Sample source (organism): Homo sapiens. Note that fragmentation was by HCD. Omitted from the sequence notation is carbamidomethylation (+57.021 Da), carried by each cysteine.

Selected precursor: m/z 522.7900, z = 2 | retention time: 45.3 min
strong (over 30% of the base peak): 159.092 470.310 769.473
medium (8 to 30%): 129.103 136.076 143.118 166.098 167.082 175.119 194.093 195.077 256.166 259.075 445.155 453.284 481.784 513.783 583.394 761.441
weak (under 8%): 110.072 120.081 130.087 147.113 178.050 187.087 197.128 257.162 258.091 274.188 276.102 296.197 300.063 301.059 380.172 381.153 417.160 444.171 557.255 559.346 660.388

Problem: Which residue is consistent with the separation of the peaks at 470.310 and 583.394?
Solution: For a gap of 113.084, the match is leucine or isoleucine (L/I), with residue mass 113.084.

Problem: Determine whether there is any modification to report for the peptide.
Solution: Yes, it bears oxidation on M2.

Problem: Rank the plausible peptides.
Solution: QM[Oxidation]WLPVVR (99%)

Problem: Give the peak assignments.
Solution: 470.31 -> y4, 769.47 -> y6, 159.09 -> imm(W), 175.12 -> y1, 445.16 -> b3-NH3, 583.39 -> y5, 513.78 -> prec-H2O(2+), 259.08 -> b2-NH3, 453.28 -> y4-NH3, 258.09 -> b2-H2O, 197.13 -> int. PV, 257.16 -> y2-NH3, 444.17 -> b3-H2O, 276.10 -> b2, 557.26 -> b4-H2O, 296.20 -> int. PVV, 274.19 -> y2